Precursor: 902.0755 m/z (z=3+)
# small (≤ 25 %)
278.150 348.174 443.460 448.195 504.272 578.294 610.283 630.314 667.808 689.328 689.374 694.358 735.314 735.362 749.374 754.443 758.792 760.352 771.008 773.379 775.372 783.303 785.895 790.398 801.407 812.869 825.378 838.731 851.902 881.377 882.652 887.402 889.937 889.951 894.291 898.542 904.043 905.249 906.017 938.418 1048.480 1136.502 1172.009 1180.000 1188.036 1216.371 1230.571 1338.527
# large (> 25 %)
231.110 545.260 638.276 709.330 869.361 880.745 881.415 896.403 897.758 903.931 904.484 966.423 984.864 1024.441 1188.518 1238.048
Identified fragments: 278.150 is y2, 578.294 is y5, 709.330 is y6, 667.808 is y11++, 760.352 is y13++, 966.423 is y17++, 1188.036 is y21++, 825.378 is y22+++, 231.110 is b2, 545.260 is b5, 773.379 is b7, 880.745 is precursor-CH4SO+++, 896.403 is precursor-NH3+++
Assignment: MVVSQIDGHMSGQM[+15.9949]VEHLMNSVMK
Certainty: likely, 80%
Observed mass: 2703.205 Da

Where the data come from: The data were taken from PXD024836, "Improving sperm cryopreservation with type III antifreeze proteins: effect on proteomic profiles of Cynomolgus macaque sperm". Sample conditions: organism: Macaca fascicularis; material: sperm. The protease here was trypsin. Spectra were acquired on timsTOF Pro.